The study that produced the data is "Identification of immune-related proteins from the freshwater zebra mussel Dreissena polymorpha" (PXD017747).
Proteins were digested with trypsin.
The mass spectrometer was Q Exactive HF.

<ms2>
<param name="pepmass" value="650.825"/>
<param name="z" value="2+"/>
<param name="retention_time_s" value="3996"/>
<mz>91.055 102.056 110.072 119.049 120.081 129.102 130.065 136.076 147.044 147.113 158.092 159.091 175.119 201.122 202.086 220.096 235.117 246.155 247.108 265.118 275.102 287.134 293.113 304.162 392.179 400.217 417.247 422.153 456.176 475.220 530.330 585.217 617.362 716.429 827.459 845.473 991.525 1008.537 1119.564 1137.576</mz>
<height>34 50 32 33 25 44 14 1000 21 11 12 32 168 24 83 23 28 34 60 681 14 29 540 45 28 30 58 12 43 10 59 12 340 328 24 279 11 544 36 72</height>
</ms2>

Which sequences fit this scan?
YEYEVSLLER, very high

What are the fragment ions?
- imm(Y), 136.076
- a2, 265.118
- y8, 1008.537
- b2, 293.113
- y5, 617.362
- y6, 716.429
- y7, 845.473
- y1, 175.119
- y9, 1137.576
- y4, 530.330
- y3, 417.247
- imm(E), 102.056
- y2, 304.162
- b3, 456.176
- y9-H2O, 1119.564
- y3-NH3, 400.217
- y2-NH3, 287.134
- int(YEV), 392.179
- y7-H2O, 827.459
- int(SL), 201.122
- b2-H2O, 275.102
- int(EYE), 422.153
- b4, 585.217
- y1-NH3, 158.092